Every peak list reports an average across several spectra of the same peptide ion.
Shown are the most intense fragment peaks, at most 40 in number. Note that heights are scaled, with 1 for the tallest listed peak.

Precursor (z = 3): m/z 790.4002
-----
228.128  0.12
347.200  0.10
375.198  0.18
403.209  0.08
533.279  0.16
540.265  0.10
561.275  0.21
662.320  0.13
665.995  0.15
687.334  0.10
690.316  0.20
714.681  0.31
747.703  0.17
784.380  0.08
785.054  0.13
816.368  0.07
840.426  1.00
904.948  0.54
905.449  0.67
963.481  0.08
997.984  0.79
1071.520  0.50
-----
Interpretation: GAVFWEPGRPLTLEEFHMPR
P(correct): 0.90
Lower-ranked matches: none
PTMs: none | Calculated monoisotopic mass: 2368.1787 Da | Explained intensity: 94% | Order not fixed by the main ion series: G1-A2, P7-E14, M18-R20
Annotated peaks: y14++ 840.426, y16++ 997.984, y15++ iso1 905.449, y15++ 904.948, y17++ 1071.520, y17+++ 714.681, b5 561.275, b6 690.316, b4 375.198, y18+++ 747.703, a5 533.279, a6 662.320, b3 228.128, y4 540.265, a4 347.200, y5 687.334, parent-H2O+++ 784.380, y3 403.209, y6 816.368

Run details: The sample was sourced from Zea mays. MS/MS fragmentation: CID.